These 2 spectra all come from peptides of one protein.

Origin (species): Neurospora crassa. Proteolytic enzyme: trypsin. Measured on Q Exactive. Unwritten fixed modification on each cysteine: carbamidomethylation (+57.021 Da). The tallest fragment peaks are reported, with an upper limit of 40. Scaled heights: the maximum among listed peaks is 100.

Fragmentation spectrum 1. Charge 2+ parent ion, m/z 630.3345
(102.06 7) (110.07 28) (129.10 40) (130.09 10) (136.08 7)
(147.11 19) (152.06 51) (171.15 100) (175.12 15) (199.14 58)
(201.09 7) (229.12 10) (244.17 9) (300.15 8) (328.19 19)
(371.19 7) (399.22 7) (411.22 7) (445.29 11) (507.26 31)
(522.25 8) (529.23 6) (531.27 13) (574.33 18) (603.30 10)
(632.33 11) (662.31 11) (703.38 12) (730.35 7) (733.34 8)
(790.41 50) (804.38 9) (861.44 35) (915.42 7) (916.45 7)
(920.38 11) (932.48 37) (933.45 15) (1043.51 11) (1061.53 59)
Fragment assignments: a2 at 171.15, y10 at 1061.53, b2 at 199.14, y7 at 790.41, y1-H2O at 129.10, y9 at 932.48, y8 at 861.44, b3 at 328.19, y1 at 147.11, y5 at 574.33, y10++ at 531.27, y6 at 703.38, y4 at 445.29, y10-H2O at 1043.51, VE internal at 229.12, y1-NH3 at 130.09, y10-H2O++ at 522.25, VEA internal at 300.15, EA internal at 201.09, immonium E at 102.06, b4 at 399.22, VEAA internal at 371.19
Interpretation: VVEAASEEAARK, 0.99

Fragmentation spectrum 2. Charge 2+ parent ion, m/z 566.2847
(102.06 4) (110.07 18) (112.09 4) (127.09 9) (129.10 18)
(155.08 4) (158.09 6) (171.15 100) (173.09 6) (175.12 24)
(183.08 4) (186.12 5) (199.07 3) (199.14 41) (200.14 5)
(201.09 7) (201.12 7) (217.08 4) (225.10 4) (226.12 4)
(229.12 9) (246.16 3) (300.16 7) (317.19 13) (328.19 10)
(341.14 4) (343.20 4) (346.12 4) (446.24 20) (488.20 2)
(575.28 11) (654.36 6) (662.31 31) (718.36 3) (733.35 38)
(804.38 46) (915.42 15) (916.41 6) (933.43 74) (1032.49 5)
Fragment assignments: a2 at 171.15, y9 at 933.43, y8 at 804.38, b2 at 199.14, y7 at 733.35, y6 at 662.31, y1 at 175.12, y4 at 446.24, y9-H2O at 915.42, y3 at 317.19, y5 at 575.28, b3 at 328.19, VE internal at 229.12, EA internal at 201.09, VEA internal at 300.16, VE-CO internal at 201.12, EA-CO internal at 173.09, y9-NH3 at 916.41, y1-NH3 at 158.09, y10 at 1032.49, immonium R-NH3 at 112.09, immonium E at 102.06, EA-H2O internal at 183.08, SEE internal at 346.12, SE internal at 217.08, y2 at 246.16, SE-H2O internal at 199.07
Interpretation: VVEAASEEAAR, 0.99

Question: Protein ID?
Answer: Arginine biosynthesis bifunctional protein ArgJ, mitochondrial (B9K17.150, A7UWD5).

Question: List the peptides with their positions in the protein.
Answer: VVEAASEEAAR (335-345), VVEAASEEAARK (335-346).

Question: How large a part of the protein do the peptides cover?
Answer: Coverage 3% (12/469 residues).